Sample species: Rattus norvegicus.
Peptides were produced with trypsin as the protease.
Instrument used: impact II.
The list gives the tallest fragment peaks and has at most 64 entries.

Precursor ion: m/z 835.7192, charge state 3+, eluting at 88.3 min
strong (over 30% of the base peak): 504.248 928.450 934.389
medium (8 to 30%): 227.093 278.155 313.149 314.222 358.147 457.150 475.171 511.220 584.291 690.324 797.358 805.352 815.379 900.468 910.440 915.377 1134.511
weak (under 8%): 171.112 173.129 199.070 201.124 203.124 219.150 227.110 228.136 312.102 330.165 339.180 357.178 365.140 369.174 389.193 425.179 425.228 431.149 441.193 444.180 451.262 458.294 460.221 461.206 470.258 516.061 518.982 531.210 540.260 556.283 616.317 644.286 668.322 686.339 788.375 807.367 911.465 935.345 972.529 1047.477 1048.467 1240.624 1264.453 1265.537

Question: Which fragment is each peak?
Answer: b_2 at 171.11; int(SI-28) at 173.13; int(SI) at 201.12; b_3 at 228.14; y_2 at 278.16; int(PSQ) at 313.15; int(LES) at 330.17; int(QMSI) at 460.22; int(MSIE) at 461.21; b_5 at 470.26; y_4 at 504.25; b_7-18 at 668.32; b_7 at 686.34; y_5 at 690.32; b_8-18 at 797.36; y_6 at 805.35; b_8 at 815.38; a_9 at 900.47; b_9-18 at 910.44; b_9 at 928.45; y_7 at 934.39; y_8 at 1047.48; y_9 at 1134.51; b_12 at 1240.62; y_10 at 1265.54

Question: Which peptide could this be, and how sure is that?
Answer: GLGLESEELPSQMSIEDWPEMK
Estimated probability: 99%

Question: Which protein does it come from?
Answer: Alpha-methylacyl-CoA racemase (Amacr, P70473), residues 247 to 268.